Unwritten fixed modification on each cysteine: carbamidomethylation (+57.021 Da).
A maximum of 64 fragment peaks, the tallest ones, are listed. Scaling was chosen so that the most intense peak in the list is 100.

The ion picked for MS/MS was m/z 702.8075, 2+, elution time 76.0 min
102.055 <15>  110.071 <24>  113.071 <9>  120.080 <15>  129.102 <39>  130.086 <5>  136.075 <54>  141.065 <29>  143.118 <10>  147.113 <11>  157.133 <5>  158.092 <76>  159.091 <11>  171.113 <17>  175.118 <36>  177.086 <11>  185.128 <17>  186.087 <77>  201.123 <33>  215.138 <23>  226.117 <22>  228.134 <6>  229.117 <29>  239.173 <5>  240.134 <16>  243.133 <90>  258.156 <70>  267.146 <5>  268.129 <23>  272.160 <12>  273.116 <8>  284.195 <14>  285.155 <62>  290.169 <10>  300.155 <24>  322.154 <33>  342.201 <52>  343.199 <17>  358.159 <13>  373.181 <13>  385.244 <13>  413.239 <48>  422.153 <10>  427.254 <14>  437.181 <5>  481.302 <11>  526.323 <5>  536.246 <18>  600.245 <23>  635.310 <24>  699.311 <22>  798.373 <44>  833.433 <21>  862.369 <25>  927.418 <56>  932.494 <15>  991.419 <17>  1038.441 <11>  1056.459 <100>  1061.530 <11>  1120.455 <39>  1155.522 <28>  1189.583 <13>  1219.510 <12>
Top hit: NAVEEYVYDM(ox)R
Est. probability: 0.99
Other possibilities: nothing close
Calculated mass: 1403.6027 Da
Precursor error: -1.6 ppm
Cleavages seen: 9 of 10
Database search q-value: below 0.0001
Stretches of unproven order: N1-A2
Annotation:
y(1): 175.118
y(2): 322.154
y(3): 437.181
y(4): 600.245
y(5): 699.311
y(6): 862.369
y(7): 991.419
y(8): 1120.455
b(2): 186.087
b(3): 285.155
y(2)-CH4SO: 258.156
y(3)-CH4SO: 373.181
y(4)-CH4SO: 536.246
y(5)-CH4SO: 635.310
y(6)-CH4SO: 798.373
y(7)-CH4SO: 927.418
y(8)-CH4SO: 1056.459
y(9)-CH4SO: 1155.522
b(3)-H2O: 267.146
b(3)-NH3: 268.129
a(2): 158.092
AVE internal: 300.155
VEE internal: 358.159
EEY internal: 422.153
imm(E): 102.055
imm(Y): 136.075

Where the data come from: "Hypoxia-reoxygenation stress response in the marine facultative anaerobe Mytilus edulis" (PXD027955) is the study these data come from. The sample was obtained from Mytilus edulis. Experimental condition: material: digestive gland mitochondria; extract: phosphoprotein enrichment; treatment: normoxic control. Digested with trypsin. These spectra were measured on Q Exactive.